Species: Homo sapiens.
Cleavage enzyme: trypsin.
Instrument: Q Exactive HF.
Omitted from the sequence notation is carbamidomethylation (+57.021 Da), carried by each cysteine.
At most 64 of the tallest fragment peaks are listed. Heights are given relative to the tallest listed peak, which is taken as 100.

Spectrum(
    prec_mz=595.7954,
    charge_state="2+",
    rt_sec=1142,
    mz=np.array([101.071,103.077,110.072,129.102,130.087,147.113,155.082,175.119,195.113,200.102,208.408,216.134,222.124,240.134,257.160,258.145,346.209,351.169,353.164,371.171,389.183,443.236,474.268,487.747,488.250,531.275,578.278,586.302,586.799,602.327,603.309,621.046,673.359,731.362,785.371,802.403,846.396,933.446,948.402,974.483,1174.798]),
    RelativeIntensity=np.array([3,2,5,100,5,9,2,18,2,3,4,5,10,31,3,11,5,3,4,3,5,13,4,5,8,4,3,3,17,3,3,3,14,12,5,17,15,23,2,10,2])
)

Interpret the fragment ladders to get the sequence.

Neutral precursor mass: 1189.576 Da, from m/z 595.7954 at charge 2+.

Start at 19.018 (water plus a proton) and follow the y series from the C-terminus:
y1 147.113: +128.095 = K
y3 346.209: +199.096 = a gap (could be A + Q, in either order)
y4 474.268: +128.059 = Q
y5 602.327: +128.059 = Q
y6 673.359: +71.032 = A
y7 802.403: +129.044 = E
y8 933.446: +131.043 = M
Between the last y ion and the whole peptide (MH+): 257.14 = a gap (could be E + K, or R + T, in either order)

b ions: N-terminus first, starting mass one proton (1.007):
b2 258.145: +257.138 = a gap (could be E + K, or R + T, in either order)
b3 389.183: +131.038 = M

Together the steps give (257.138 Da)MEAQQ(199.096 Da)K, with each open stretch written as its mass.

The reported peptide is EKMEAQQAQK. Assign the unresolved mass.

257.138 = EK (calculated 257.138)
199.096 = AQ (calculated 199.096)
Calculated mass 1189.576 Da; observed 1189.576 Da.

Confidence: very high, 99%
Peak identities:
ion	m/z
y1	147.113
y3	346.209
y4	474.268
y5	602.327
y6	673.359
y7	802.403
y8	933.446
y9^2	531.275
b2	258.145
b3	389.183
y1-H2O	129.102
y1-NH3	130.087
y2-H2O	257.160
y7-NH3	785.371
b2-H2O	240.134
b3-H2O	371.171
immonium Q	101.071